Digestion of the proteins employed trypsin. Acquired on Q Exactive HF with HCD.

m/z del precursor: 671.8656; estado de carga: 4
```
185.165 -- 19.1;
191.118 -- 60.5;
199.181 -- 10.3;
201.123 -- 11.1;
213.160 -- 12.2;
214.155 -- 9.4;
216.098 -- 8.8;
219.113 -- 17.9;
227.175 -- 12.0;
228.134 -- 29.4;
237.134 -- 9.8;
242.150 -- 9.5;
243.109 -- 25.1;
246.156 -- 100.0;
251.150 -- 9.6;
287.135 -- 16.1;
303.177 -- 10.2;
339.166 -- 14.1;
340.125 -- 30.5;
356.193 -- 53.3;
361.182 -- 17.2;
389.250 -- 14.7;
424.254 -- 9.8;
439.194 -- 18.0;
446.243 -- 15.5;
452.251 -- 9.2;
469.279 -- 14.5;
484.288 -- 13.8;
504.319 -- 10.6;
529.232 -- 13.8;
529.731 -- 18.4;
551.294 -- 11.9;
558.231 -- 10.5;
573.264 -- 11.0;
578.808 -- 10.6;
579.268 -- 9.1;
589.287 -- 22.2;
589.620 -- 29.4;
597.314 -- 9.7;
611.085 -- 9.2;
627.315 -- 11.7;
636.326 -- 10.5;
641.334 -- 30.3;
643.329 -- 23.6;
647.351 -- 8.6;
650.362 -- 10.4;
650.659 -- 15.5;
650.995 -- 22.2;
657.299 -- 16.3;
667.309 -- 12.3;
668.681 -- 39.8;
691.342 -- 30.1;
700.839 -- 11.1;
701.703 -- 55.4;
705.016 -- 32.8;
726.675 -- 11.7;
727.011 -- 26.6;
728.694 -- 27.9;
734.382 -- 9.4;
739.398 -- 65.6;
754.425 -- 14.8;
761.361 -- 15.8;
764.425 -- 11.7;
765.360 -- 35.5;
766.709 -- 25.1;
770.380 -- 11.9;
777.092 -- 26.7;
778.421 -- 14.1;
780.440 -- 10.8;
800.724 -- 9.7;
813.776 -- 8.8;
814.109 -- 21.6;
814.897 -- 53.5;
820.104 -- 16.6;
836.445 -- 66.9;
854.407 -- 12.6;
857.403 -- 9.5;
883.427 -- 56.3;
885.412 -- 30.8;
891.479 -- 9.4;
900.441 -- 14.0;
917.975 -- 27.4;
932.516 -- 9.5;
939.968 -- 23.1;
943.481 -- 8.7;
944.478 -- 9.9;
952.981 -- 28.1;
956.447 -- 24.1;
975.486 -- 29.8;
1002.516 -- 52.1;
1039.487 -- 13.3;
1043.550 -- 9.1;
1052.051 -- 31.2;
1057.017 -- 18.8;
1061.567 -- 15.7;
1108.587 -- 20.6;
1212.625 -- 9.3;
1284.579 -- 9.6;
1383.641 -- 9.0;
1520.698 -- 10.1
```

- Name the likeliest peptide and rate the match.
  INQLLVVDDDGRLTGALHIHDLTR
How sure: 99%

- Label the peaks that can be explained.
  389.250 is y3, 641.334 is y5, 754.425 is y6, 891.479 is y7, 446.243 is y7^2+, 780.440 is y14^2+, 597.314 is y16^3+, 952.981 is y17^2+, 1002.516 is y18^2+, 668.681 is y18^3+, 1052.051 is y19^2+, 701.703 is y19^3+, 1108.587 is y20^2+, 739.398 is y20^3+, 777.092 is y21^3+, 228.134 is b2, 356.193 is b3, 469.279 is b4, 339.166 is b3-NH3, 452.251 is b4-NH3, 242.150 is int(GAL)
Apparently also in the isolation window: RLDVYSQQTRPLVDYYSEWAAK (4+, m/z 672.84): 484.288 is b4, 647.351 is b5, 691.342 is y6, 734.382 is b6, 854.407 is y7